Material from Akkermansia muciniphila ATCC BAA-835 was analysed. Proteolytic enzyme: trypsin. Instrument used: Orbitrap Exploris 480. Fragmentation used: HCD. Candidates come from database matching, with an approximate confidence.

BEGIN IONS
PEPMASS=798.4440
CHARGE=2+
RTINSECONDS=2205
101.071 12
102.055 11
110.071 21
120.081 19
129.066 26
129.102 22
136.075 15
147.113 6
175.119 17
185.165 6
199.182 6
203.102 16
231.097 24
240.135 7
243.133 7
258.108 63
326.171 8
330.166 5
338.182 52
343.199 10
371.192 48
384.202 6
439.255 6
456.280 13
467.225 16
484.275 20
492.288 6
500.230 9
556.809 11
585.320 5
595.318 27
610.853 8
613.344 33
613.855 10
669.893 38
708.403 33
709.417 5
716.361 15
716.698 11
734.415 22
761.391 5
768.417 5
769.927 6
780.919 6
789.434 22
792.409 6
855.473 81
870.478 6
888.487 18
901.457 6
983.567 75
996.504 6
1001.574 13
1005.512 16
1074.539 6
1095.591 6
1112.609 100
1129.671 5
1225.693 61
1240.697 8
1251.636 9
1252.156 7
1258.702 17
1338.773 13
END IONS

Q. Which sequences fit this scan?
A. GAELLEKFLKEYR (confidence 0.99)

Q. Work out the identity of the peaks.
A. 1112.61 = y(8), 855.47 = y(6), 983.57 = y(7), 258.11 = b(3), 1225.69 = y(9), 338.18 = y(2), 371.19 = b(4), 669.89 = y(10)++, 708.40 = y(5), 613.34 = y(9)++, 595.32 = y(4), 129.07 = b(2), 789.43 = parent-H2O++, 734.42 = y(11)++, 484.28 = b(5), 120.08 = Imm-F, 888.49 = b(8), 1258.70 = b(11), 175.12 = y(1), 467.23 = y(3), 136.08 = Imm-Y, 1338.77 = y(10), 1001.57 = b(9), 456.28 = a(5), 101.07 = a(2), 102.06 = Imm-E, 556.81 = y(8)++, 343.20 = a(4), 1240.70 = b(11)-H2O, 243.13 = int(EL), 492.29 = y(7)++, 870.48 = b(8)-H2O, 1095.59 = y(8)-NH3, 769.93 = y(12)++, 1129.67 = b(10)